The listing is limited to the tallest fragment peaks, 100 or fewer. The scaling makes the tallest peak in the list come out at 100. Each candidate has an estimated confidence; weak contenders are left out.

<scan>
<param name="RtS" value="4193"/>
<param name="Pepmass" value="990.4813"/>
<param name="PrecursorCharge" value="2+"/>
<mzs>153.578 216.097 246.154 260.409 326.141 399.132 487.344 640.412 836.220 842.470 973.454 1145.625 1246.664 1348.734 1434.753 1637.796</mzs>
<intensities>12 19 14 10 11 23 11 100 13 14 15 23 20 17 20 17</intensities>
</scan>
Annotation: 246.154 -> y(2) | 640.412 -> y(6) | 842.470 -> y(8) | 1145.625 -> y(11) | 1246.664 -> y(12) | 1434.753 -> y(14) | 216.097 -> b(3) | 326.141 -> b(4)-H2O
Proposed peptide: AGSQSDSTTGVFSDPILAAR
Posterior probability: 0.90
Chemical formula: C83H134N24O32
Theoretical neutral mass: 1978.9596 Da
Cleavages seen: 7 of 19
Precursor neutral mass: 1978.948 Da

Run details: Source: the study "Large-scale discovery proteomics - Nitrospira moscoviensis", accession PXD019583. The sample was obtained from Nitrospira moscoviensis. Proteins were subjected to digestion with trypsin. The spectra were recorded on Q Exactive.